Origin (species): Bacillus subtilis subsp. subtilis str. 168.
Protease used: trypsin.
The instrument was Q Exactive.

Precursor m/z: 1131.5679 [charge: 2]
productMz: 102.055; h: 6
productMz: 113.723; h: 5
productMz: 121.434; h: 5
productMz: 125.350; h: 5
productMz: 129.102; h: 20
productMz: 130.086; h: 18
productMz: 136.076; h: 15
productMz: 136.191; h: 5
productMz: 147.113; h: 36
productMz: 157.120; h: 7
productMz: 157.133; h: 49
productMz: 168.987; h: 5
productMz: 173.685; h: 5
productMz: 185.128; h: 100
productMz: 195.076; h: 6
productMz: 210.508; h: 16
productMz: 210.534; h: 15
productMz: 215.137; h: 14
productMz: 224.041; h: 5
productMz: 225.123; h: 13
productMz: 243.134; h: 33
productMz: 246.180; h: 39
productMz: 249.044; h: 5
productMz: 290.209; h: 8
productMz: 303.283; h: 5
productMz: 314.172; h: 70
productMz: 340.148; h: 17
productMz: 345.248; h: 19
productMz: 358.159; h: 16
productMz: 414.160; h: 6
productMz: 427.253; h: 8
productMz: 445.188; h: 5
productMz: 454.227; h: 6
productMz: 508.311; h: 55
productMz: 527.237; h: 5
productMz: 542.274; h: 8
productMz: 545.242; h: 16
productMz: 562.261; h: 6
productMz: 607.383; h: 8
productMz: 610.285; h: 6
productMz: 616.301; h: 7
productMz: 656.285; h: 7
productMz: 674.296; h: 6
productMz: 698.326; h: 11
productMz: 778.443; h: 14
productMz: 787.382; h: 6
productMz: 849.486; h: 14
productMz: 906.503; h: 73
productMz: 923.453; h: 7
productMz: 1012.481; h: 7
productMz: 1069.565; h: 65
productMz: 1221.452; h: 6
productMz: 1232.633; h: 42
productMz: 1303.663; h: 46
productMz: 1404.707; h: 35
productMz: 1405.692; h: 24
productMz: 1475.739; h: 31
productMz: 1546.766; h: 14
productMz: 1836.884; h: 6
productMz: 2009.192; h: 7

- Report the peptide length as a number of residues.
  Its length is 22 residues.

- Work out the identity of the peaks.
  147.113 (y1+ +K), 246.180 (y2+ +V), 345.248 (y3+ +V), 508.311 (y4+ +Y), 607.383 (y5+ +V), 778.443 (y7+ +GN), 849.486 (y8+ +A), 906.503 (y9+ +G), 1069.565 (y10+ +Y), 1232.633 (y11+ +Y), 1303.663 (y12+ +A), 1404.707 (y13+ +T), 1475.739 (y14+ +A), 1546.766 (y15+ +A), 185.128 (b2+ +AL), 314.172 (b3+ +E), 427.253 (b4+ +L), 542.274 (b5+ +D), 787.382 (b8+ +SSA), 129.102 (y1-H2O+), 130.086 (y1-NH3+), 698.326 (b7-H2O+), 1012.481 (b11-H2O+), 157.133 (a2+), 215.137 (int. LE-CO), 225.123 (int. LE-H2O), 243.134 (int. LE), 340.148 (int. ELD-H2O), 358.159 (int. ELD), 102.055 (imm E), 136.076 (imm Y)

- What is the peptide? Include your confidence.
  ALELDSSAATAYYGAGNVYVVK (almost certain, 99%)

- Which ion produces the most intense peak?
  The ion b2+ gives the peak at m/z 185.128; it corresponds to the first 2 residues (AL), charge 1+.

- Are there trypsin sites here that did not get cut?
  Count: 0.

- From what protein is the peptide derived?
  TPR repeat-containing protein YrrB (yrrB, O34452), residues 50 to 71; number of other genes with the same peptide: 1.

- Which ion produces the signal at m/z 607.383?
  The ion observed at m/z 607.383 is y5+. It represents the last 5 residues (VYVVK), charge 1+.